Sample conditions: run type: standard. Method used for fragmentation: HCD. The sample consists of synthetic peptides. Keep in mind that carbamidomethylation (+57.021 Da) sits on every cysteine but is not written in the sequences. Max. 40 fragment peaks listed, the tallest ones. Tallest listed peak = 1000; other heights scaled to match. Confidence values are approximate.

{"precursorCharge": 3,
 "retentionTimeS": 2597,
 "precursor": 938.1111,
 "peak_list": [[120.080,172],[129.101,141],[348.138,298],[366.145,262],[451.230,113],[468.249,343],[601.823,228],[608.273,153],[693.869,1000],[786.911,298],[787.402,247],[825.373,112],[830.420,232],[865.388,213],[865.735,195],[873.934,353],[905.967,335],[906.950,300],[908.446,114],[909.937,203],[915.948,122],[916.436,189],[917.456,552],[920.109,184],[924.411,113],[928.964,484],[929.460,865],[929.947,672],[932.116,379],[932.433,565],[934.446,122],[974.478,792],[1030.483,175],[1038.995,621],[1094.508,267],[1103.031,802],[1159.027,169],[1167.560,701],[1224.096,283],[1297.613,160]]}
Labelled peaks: [(120.080, "F immonium"), (348.138, "b3-H2O"), (366.145, "b3"), (468.249, "y8^2+"), (601.823, "y11^2+"), (608.273, "b5"), (693.869, "y13^2+"), (786.911, "y14^2+"), (830.420, "y15^2+"), (865.388, "b7"), (873.934, "y16^2+"), (908.446, "y17-H2O^2+"), (917.456, "y17^2+"), (932.116, "p-H2O^3+"), (932.433, "p-NH3^3+"), (974.478, "y18^2+"), (1030.483, "y19-NH3^2+"), (1038.995, "y19^2+"), (1094.508, "y20-NH3^2+"), (1103.031, "y20^2+"), (1159.027, "y21-NH3^2+"), (1167.560, "y21^2+"), (1224.096, "y22^2+"), (1297.613, "y23^2+")]
Top candidate: MSFLEQENSSSWPSPAVTSSSERIR, probability 99%
PTMs: none; Theoretical neutral mass: 2811.3134 Da; Precursor mass error: -0.7 ppm; Matched intensity: 68%; Cleavages seen: 13 of 24